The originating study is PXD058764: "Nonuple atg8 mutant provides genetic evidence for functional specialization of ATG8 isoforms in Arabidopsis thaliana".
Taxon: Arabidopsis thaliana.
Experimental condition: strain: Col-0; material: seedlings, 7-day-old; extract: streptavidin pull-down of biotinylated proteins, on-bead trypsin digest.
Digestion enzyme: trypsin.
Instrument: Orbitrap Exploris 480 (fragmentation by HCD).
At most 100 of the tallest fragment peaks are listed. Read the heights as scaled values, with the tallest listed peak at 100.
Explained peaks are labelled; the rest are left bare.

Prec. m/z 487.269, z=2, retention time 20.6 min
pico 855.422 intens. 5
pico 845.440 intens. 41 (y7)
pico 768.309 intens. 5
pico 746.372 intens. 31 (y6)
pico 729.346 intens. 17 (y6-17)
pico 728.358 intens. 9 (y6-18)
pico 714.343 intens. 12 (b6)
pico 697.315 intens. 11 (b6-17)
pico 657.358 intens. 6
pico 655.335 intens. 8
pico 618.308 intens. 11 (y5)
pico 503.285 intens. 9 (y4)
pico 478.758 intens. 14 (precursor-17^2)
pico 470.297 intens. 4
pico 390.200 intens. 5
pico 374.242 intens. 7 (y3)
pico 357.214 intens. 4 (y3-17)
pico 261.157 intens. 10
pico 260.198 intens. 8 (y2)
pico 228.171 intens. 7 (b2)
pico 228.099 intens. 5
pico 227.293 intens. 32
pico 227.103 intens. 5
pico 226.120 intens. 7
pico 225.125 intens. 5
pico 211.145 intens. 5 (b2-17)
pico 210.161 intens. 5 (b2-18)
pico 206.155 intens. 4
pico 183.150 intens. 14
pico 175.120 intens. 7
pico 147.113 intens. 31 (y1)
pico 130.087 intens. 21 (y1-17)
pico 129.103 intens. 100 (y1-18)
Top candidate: KVQDENLK
P(correct): 0.99
Calculated monoisotopic mass: 972.5240 Da; Cleavages seen: 7 of 7; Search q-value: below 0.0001; Residues whose order the peaks leave open: none